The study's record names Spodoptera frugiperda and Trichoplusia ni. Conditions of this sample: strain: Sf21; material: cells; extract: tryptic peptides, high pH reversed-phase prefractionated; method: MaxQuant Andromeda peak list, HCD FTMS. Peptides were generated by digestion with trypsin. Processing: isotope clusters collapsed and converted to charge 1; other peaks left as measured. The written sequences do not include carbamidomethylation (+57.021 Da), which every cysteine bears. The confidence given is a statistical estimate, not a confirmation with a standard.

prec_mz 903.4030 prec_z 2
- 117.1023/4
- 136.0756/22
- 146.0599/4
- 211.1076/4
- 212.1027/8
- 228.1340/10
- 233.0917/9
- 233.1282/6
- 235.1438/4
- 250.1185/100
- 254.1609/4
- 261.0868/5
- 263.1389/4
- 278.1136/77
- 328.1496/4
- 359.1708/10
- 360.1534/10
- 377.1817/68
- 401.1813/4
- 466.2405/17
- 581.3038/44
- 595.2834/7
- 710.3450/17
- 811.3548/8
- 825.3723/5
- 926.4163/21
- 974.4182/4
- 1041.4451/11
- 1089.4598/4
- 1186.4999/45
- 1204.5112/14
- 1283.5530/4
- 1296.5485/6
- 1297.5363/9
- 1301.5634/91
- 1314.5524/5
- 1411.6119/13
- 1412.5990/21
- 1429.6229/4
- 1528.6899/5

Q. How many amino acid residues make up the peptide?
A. Residue count: 15.

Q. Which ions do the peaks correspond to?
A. 250.1185 is a(2), 1301.5634 is y(11), 278.1136 is b(2), 377.1817 is b(3), 1186.4999 is y(10)-H2O, 581.3038 is y(5), 136.0756 is imm(Y), 926.4163 is y(8), 1412.5990 is y(12)-NH3, 710.3450 is y(6), 466.2405 is y(4)-H2O, 1204.5112 is y(10), 1411.6119 is y(12)-H2O, 1041.4451 is y(9), 228.1340 is VQ internal, 359.1708 is b(3)-H2O, 360.1534 is b(3)-NH3, 1528.6899 is y(13), 825.3723 is y(7), 261.0868 is b(2)-NH3, 1429.6229 is y(12), 235.1438 is YV-CO internal, 328.1496 is y(3), 1283.5530 is y(11)-H2O, 254.1609 is PR internal, 263.1389 is YV internal

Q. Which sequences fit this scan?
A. NYVQPYDTDEPRPDP (prob. 99%)